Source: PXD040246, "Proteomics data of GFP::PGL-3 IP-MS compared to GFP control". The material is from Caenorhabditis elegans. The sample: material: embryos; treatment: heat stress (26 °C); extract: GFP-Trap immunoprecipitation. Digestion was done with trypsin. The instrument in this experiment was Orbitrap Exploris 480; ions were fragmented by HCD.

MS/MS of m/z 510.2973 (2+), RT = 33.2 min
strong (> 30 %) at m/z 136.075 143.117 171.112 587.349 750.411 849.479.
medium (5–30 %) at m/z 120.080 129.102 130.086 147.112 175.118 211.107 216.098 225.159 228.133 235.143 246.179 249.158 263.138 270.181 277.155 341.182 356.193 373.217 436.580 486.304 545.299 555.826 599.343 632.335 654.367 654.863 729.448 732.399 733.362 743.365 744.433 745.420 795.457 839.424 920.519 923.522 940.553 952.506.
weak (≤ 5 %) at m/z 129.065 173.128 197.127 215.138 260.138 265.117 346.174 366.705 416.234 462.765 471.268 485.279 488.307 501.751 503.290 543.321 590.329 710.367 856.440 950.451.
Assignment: VAVYTLPTR (almost certain, 99%)
Molecular formula: C47H78N12O13
Theoretical neutral mass: 1018.5811 Da
Error: -1.1 ppm
Backbone bonds with an ion: 8 of 8
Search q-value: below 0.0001
Source protein: Glycolipid transfer protein domain-containing protein (tag-296, A0A3P6NP42)
Protein's organism: Caenorhabditis elegans
Measured neutral mass: 1018.580 Da
Residues whose order the peaks leave open: none
Interpreted peaks: y6 (750.41), b2 (171.11), y5 (587.35), y7 (849.48), immonium Y (136.08), a2 (143.12), y3 (373.22), y8 (920.52), y1 (175.12), y4-NH3 2+ (235.14), y4 (486.30), b3 (270.18), b7 (744.43), y3-NH3 (356.19), VY internal (263.14), y6-H2O (732.40), TL internal (215.14), TL-H2O internal (197.13), y6-H2O 2+ (366.71), y7-H2O 2+ (416.23), YT internal (265.12)